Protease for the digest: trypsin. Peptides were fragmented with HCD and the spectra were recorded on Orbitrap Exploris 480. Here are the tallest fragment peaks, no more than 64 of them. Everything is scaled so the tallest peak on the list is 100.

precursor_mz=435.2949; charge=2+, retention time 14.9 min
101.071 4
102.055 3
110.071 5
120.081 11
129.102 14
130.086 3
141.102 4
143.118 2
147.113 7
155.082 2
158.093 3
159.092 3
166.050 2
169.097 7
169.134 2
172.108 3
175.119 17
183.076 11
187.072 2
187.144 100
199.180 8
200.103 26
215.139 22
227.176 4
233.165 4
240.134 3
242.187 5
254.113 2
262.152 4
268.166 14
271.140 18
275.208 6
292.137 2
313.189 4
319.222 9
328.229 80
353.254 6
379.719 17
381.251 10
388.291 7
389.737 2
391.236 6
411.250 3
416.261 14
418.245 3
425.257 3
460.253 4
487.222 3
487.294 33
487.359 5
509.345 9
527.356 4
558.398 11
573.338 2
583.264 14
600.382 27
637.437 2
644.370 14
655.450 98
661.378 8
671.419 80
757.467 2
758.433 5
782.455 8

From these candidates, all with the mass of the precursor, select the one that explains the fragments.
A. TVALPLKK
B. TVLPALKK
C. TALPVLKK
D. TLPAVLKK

D

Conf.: very strong
Assignments:
mz,ion
187.144,a2
655.450,y6
328.229,y6^2+
215.139,b2
268.166,internal PAV
129.102,y1-H2O
558.398,y5
381.251,internal LPAV
509.345,internal PAVLK
169.097,internal PA
388.291,y3
147.113,y1
275.208,y2
242.187,internal LK
487.359,y4
141.102,internal PA-CO
130.086,y1-NH3